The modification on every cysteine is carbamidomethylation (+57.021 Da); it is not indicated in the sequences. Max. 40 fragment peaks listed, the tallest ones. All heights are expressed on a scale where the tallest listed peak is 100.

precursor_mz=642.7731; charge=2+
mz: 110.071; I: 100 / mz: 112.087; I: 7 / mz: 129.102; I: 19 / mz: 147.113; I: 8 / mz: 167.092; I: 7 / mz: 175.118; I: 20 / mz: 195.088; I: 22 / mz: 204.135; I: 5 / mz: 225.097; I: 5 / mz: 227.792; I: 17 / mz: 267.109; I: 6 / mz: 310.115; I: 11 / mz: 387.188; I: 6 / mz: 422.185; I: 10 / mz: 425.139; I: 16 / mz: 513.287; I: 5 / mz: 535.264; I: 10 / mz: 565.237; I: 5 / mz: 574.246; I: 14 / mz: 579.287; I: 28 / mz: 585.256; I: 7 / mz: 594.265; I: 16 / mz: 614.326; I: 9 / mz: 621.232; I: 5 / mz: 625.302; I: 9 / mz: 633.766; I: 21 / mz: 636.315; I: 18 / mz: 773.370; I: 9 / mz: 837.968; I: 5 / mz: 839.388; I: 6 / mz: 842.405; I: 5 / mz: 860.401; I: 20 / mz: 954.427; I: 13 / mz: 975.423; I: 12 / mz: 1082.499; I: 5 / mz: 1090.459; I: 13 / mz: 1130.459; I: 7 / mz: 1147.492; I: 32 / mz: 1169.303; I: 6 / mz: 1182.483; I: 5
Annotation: 175.12 is y1+ | 422.19 is y3+ | 535.26 is y4+ | 636.32 is y5+ | 773.37 is y6+ | 387.19 is y6++ | 860.40 is y7+ | 975.42 is y8+ | 1090.46 is y9+ | 1147.49 is y10+ | 574.25 is y10++ | 195.09 is b2+ | 310.12 is b3+ | 425.14 is b4+ | 842.41 is y7-H2O+ | 1130.46 is y10-NH3+ | 565.24 is y10-H2O++ | 167.09 is a2+ | 633.77 is p-H2O++ | 225.10 is internal SH | 110.07 is immonium H | 112.09 is immonium R-NH3
Ranked matches:
1) HGDDSHTISCR (confident, 99%)
Mods: only the fixed ones
Theoretical neutral mass: 1283.5313 Da
Precursor mass error: +0.3 ppm
Backbone bonds with an ion: 9 of 10
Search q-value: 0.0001
Measured neutral mass: 1283.532 Da

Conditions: Material from Mus musculus was analysed. FASP digestion (TCEP reduction, iodoacetamide alkylation, trypsin/LysC), C18 StageTip desalting; nanoLC on 50 cm C18 column, 150 min gradient, Orbitrap Exploris 480, data-dependent HCD acquisition, label-free quantification. Protease used: trypsin. Setup: Orbitrap Exploris 480, HCD.